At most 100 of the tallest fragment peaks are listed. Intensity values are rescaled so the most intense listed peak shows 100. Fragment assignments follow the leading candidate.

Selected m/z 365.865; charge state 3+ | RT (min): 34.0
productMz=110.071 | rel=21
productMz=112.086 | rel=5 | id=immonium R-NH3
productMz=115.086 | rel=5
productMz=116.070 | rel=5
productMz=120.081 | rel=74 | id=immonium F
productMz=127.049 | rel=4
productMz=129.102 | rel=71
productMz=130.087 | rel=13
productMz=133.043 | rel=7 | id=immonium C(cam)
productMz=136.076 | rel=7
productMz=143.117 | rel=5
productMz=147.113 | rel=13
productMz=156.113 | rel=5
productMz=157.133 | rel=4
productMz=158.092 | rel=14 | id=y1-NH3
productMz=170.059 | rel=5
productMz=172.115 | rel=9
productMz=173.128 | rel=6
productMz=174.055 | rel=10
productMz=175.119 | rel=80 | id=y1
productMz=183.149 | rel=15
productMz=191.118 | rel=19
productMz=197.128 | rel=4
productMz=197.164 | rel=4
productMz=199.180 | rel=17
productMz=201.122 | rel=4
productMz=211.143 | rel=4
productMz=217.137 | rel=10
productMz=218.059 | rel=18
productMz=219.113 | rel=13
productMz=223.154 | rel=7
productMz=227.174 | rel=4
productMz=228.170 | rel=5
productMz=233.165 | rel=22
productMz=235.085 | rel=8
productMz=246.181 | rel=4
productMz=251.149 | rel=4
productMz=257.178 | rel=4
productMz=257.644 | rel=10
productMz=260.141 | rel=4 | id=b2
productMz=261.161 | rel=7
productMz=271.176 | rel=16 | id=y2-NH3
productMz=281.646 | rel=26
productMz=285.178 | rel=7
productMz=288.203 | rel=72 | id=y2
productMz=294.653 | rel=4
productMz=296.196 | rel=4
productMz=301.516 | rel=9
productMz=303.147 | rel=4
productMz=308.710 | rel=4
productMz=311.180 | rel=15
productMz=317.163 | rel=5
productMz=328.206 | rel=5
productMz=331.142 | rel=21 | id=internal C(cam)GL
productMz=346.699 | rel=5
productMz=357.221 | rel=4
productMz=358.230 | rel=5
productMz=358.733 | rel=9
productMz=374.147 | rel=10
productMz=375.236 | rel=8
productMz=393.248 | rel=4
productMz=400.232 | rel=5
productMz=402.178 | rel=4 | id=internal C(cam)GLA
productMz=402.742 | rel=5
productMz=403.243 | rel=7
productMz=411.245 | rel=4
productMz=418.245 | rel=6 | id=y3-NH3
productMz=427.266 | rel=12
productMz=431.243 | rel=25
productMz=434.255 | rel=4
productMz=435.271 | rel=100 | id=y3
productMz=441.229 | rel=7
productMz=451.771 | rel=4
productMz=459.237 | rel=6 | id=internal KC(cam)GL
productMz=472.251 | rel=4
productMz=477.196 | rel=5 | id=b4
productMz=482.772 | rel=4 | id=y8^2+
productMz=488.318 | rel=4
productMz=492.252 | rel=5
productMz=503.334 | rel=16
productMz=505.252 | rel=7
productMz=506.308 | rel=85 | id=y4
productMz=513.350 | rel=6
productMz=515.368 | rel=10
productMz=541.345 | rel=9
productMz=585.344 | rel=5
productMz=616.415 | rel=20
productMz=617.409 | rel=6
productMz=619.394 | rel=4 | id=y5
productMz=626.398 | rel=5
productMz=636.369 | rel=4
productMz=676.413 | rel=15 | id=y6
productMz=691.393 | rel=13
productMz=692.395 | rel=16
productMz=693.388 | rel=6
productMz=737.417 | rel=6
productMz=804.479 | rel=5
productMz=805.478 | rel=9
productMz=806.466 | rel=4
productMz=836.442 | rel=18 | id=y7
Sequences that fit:
  MKC(cam)GLAFIR, probability 99%
PTMs: carbamidomethylation on C3 | Chemical formula: C48H82N14O11S2 | Share of listed intensity explained: 43% | Backbone bonds with an ion: 8 of 8 | Neutral mass: 1094.573 Da | Order not shown by the fragments: none

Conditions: Experimental condition: run type: standard. Fragmentation was done with HCD. Sample: chemically synthesised peptides.